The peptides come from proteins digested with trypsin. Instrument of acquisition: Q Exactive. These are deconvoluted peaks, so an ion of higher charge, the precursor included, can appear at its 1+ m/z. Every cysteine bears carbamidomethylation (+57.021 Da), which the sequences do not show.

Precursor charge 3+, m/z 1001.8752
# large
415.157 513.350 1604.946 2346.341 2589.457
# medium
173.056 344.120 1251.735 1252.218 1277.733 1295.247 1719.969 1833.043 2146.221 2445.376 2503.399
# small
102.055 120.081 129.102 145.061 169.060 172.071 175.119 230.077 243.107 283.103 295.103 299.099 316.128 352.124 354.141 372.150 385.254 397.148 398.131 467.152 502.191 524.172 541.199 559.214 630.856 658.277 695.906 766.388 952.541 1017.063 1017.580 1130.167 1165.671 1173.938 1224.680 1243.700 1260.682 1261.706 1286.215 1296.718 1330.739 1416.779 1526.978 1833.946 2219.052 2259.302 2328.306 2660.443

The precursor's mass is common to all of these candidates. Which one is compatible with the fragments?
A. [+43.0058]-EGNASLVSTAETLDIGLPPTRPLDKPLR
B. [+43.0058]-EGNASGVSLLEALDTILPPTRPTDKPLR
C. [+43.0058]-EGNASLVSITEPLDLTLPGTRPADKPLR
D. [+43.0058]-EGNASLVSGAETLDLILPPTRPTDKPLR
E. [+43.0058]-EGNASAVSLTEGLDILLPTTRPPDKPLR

B
b and y ions matched to peaks: 12 for A, 26 for B, 12 for C, 15 for D and 14 for E.

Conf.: probable, 85%
Ion assignments: y21 at 2346.341, y4 at 513.350, y24 at 2589.457, y14 at 1604.946, b4 at 415.157, y19 at 2146.221, y11 at 1277.733, b1 at 173.056, b3 at 344.120, y22 at 2445.376, y24^2 at 1295.247, y15 at 1719.969, y16 at 1833.043, y23^2 at 1251.735, y20 at 2259.302, y17^2 at 952.541, y18^2 at 1017.063, y21-H2O at 2328.306, b6-H2O at 541.199, y20^2 at 1130.167, a1 at 145.061, E immonium at 102.055, y1 at 175.119, y25^2 at 1330.739, b4-NH3 at 398.131, b4-H2O at 397.148, y12^2 at 695.906, GN internal at 172.071, b2 at 230.077, y24-H2O^2 at 1286.215, GNA internal at 243.107, a3 at 316.128, y3 at 385.254, b7 at 658.277, y11-NH3^2 at 630.856, b5 at 502.191, b6 at 559.214